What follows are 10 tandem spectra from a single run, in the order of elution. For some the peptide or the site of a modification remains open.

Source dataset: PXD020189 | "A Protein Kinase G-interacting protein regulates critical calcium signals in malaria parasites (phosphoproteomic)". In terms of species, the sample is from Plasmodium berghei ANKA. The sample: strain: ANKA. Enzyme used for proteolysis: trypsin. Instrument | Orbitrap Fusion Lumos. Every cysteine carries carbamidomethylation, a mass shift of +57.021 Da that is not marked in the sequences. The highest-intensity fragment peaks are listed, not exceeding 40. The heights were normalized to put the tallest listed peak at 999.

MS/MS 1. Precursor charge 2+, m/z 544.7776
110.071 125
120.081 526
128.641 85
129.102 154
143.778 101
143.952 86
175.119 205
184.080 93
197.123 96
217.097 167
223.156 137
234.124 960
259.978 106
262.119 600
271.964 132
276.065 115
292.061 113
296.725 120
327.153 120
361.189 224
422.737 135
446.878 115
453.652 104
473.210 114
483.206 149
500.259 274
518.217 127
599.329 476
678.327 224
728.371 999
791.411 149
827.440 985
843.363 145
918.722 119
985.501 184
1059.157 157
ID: NFVEVSTHR [0.99]
Chemical formula: C47H73N15O15 | Share of listed intensity explained: 63% | Order not fixed by the main ion series: N1-F2, S6-H8
Peak labels: 110.071 (immonium H); 120.081 (immonium F); 175.119 (y1); 234.124 (a2); 262.119 (b2); 361.189 (b3); 473.210 (b4-NH3); 500.259 (y4); 599.329 (y5); 728.371 (y6); 827.440 (y7)

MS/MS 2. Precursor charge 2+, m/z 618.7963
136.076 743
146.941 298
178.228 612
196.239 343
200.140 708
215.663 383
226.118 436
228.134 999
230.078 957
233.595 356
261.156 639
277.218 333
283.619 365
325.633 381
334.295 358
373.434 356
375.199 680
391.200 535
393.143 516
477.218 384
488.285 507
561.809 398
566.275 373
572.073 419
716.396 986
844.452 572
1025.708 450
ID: NDYQDILNNK [0.99]
Chemical formula: C52H81N15O20 | Share of listed intensity explained: 40% | Order not fixed by the main ion series: N1-D2, D5-I6, N9-K10
Peak labels: 136.076 (immonium Y); 230.078 (b2); 261.156 (y2); 375.199 (y3); 393.143 (b3); 488.285 (y4); 716.396 (y6); 844.452 (y7)

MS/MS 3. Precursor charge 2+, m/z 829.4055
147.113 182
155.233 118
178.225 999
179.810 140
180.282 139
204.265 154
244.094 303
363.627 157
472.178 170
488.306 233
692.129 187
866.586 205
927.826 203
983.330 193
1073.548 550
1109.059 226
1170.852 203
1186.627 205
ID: NENNINDENIDIIK [0.90]
Chemical formula: C68H112N20O28 | Share of listed intensity explained: 36% | Order not fixed by the main ion series: N1-E2, N6-I10, D11-I13
Peak labels: 147.113 (y1); 244.094 (b2); 472.178 (b4); 488.306 (y4); 1073.548 (y9); 1186.627 (y10)

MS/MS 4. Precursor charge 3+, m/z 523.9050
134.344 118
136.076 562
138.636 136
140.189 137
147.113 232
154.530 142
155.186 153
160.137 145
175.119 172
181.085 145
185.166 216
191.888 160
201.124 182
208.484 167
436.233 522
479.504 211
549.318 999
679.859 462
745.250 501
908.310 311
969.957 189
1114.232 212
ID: HM(+15.99)TDEDYILFNR [0.90]
Chemical formula: C68H100N18O23S | Share of listed intensity explained: 50% | Order not fixed by the main ion series: H1-D6, F10-N11
Peak labels: 136.076 (immonium Y); 175.119 (y1); 436.233 (y3); 549.318 (y4); 745.250 (b6); 908.310 (b7)

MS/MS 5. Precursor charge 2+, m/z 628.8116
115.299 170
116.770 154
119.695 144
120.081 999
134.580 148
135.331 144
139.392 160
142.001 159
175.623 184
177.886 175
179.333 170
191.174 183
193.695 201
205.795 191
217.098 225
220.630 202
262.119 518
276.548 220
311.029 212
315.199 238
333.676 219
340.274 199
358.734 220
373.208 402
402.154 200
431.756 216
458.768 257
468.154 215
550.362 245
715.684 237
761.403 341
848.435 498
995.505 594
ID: FNFSSVTTPEK [0.90]
Chemical formula: C57H85N13O19 | Share of listed intensity explained: 39% | Order not fixed by the main ion series: F1-N2, S5-T8, P9-K11
Peak labels: 120.081 (immonium F); 262.119 (b2); 373.208 (y3); 761.403 (y7); 848.435 (y8); 995.505 (y9)

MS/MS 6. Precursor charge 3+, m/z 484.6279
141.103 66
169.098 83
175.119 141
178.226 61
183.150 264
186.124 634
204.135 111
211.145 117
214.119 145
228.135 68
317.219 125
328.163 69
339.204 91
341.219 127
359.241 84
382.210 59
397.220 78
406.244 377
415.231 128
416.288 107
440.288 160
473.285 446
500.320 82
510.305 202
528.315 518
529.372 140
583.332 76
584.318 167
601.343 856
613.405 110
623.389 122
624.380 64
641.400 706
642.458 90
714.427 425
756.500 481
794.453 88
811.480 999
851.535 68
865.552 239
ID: KANTLIPLQNALR [0.99]
Chemical formula: C64H114N20O18 | Share of listed intensity explained: 68% | Order not fixed by the main ion series: K1-T4, A11-L12
Peak labels: 175.119 (y1); 183.150 (IP-CO internal); 211.145 (IP internal); 339.204 (PLQ internal); 359.241 (y3); 397.220 (b4-H2O); 406.244 (y7(2+)); 415.231 (b4); 473.285 (y4); 500.320 (a5); 510.305 (b5-H2O); 528.315 (b5); 584.318 (y5-NH3); 601.343 (y5); 613.405 (a6); 623.389 (b6-H2O); 624.380 (b6-NH3); 641.400 (b6); 714.427 (y6); 794.453 (y7-NH3); 811.480 (y7); 851.535 (b8)
Apparently also in the isolation window: NVNIIVIGK, charge 2, m/z 485.31; its peaks: 204.135 (y2); 214.119 (b2); 317.219 (y3); 328.163 (b3); 416.288 (y4); 529.372 (y5); 642.458 (y6); 756.500 (y7)

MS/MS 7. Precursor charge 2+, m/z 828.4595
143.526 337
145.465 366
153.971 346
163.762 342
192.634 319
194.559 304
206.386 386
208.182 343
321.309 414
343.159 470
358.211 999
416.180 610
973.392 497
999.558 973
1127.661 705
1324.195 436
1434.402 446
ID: DVNSIKPFLVANPNK [0.90]
Chemical formula: C75H122N20O22 | Share of listed intensity explained: 40% | Order not fixed by the main ion series: D1-S4, P7-N12, P13-K15
Peak labels: 358.211 (y3); 416.180 (b4); 999.558 (y9); 1127.661 (y10)

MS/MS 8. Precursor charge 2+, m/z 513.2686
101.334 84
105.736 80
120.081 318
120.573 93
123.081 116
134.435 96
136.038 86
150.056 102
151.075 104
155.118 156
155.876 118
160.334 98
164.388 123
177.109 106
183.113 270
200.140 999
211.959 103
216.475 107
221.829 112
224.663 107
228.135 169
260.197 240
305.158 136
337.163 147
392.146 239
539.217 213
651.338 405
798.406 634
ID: NLFFEDLK [0.90]
Chemical formula: C49H72N10O14 | Share of listed intensity explained: 58% | Order not fixed by the main ion series: N1-L2, F4-D6, L7-K8
Peak labels: 120.081 (immonium F); 200.140 (a2); 228.135 (b2); 260.197 (y2); 392.146 (FED internal); 539.217 (FFED internal); 651.338 (y5); 798.406 (y6)

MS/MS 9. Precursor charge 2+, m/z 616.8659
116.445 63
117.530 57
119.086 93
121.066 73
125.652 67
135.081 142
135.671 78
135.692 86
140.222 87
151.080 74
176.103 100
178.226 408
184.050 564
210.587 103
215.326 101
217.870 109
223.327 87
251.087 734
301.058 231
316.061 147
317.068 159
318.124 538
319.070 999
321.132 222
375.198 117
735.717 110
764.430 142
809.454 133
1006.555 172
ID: IILEYIINNK [0.90]
Chemical formula: C58H97N13O16 | Share of listed intensity explained: 7% | Order not fixed by the main ion series: L3-E4, Y5-I7, N8-K10
Peak labels: 375.198 (y3); 764.430 (y6); 1006.555 (y8)

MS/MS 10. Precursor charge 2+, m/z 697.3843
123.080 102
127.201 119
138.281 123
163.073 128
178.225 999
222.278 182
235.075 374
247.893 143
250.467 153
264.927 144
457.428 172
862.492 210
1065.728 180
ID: SM(+15.99)LLAILTTSAEK [0.60]
Peak labels: 235.075 (b2); 862.492 (y8)